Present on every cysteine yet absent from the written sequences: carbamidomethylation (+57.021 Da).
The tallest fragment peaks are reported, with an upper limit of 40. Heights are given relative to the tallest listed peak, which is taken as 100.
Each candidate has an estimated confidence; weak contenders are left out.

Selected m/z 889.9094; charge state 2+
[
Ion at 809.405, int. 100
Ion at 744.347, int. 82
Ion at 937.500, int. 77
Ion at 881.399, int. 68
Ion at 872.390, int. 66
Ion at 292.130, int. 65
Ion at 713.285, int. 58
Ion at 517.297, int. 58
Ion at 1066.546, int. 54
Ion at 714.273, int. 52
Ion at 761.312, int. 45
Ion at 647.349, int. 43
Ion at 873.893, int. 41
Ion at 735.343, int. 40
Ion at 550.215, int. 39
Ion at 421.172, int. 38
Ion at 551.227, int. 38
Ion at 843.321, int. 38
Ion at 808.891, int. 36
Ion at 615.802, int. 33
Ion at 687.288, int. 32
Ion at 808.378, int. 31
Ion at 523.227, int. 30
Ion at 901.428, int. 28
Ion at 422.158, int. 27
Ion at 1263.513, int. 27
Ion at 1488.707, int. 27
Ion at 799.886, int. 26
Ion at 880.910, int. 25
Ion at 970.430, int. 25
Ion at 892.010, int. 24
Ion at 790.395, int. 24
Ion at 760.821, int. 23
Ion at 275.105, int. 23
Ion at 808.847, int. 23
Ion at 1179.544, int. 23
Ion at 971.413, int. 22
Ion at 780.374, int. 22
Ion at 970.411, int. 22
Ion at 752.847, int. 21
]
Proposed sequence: YQEEYEKYEQELK (secure)
Modifications: none; Theoretical neutral mass: 1777.8047 Da; Mass error: -0.2 ppm; Bonds covered: 8 of 12; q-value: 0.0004; Stretches of unproven order: Y8-E9, Q10-K13
What each peak is:
809.405 → y6
744.347 → y11 2+
937.500 → y7
881.399 → parent-NH3 2+
292.130 → b2
713.285 → b5
517.297 → y4
1066.546 → y8
735.343 → y11-H2O 2+
550.215 → b4
421.172 → b3
687.288 → b10-NH3 2+
808.378 → y12 2+
422.158 → EEY internal
880.910 → parent-H2O 2+
275.105 → b2-NH3
971.413 → b7 M+1
970.411 → b7

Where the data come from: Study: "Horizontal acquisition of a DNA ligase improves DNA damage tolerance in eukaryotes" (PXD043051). The origin of the sample is Adineta vaga. Recorded for this sample: material: whole animal soluble protein extract. Protease for the digest: trypsin. The mass spectrometer used for acquisition was timsTOF Pro.